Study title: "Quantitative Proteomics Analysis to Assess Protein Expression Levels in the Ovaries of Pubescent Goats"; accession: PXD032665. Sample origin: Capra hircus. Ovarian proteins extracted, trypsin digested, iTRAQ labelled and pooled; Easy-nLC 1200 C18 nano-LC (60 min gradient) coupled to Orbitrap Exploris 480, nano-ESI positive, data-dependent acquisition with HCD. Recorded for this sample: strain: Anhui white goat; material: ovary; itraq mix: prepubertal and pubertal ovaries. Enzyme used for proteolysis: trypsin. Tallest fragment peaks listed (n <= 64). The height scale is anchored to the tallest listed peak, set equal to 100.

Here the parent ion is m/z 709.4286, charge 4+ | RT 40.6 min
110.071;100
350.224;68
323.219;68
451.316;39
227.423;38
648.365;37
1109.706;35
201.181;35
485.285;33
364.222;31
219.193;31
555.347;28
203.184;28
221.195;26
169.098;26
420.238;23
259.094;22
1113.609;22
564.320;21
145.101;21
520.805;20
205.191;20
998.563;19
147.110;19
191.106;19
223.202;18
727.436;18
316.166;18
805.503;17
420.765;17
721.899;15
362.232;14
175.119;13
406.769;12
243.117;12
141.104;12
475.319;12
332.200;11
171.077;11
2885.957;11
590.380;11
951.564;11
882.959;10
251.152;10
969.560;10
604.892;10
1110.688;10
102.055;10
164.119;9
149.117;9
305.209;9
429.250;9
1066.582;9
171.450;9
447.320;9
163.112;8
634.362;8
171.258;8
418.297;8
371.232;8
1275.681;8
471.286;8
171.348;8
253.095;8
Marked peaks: y1 (451.316), y4 (1109.706), y5^2 (604.892), b3 (590.380), b4 (727.436), b4^2 (364.222), b5^2 (420.765), b6 (969.560), b6^2 (485.285), b7^2 (520.805), b8^2 (564.320), b10^2 (648.365), b11^2 (721.899), b6-H2O (951.564), PAF internal (316.166), PAFL internal (429.250), imm E (102.055), imm H (110.071), tag ion (305.209)
Match: (itraq8)-VSVHLEASPAFLAVPEK(itraq8)K(itraq8)
Match probability: 0.99
Chemical formula: C110[13C]21H216N31[15N]3O34 | Theoretical neutral mass: 2833.6834 Da | Mass error: +0.7 ppm | Intensity explained: 36% | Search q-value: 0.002 | Precursor neutral mass: 2833.685 Da | Residues the ladder does not order: V1-V3, P9-A10, L12-A13, P15-K17